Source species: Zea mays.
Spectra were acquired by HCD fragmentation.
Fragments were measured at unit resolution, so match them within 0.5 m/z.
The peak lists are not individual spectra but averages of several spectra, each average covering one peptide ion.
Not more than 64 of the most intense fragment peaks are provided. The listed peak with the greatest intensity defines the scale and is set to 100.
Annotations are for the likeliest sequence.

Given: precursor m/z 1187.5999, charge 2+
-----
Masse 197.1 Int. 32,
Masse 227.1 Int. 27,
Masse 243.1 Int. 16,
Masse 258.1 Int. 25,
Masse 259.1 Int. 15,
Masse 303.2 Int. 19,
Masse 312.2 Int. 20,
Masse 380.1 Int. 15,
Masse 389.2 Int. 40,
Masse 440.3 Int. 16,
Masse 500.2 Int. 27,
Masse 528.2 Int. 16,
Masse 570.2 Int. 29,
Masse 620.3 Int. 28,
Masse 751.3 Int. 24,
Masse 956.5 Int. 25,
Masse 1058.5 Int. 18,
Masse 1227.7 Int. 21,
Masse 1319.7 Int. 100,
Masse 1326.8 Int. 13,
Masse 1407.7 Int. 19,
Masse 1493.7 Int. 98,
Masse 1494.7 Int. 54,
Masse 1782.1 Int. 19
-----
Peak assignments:
* 1319.7 = y(12)
* 1493.7 = y(14)
* 389.2 = b(3)
* 620.3 = y(6)
* 258.1 = b(2)-18
* 751.3 = b(6)-17
Top hit: QFITDYISSPEVNFLTSISGR
ID confidence: 90%
Molecular formula: C107H164N26O35
Bonds covered: 4 of 20
Stretches of unproven order: Q1-I3, T4-I7, P10-L15, T16-R21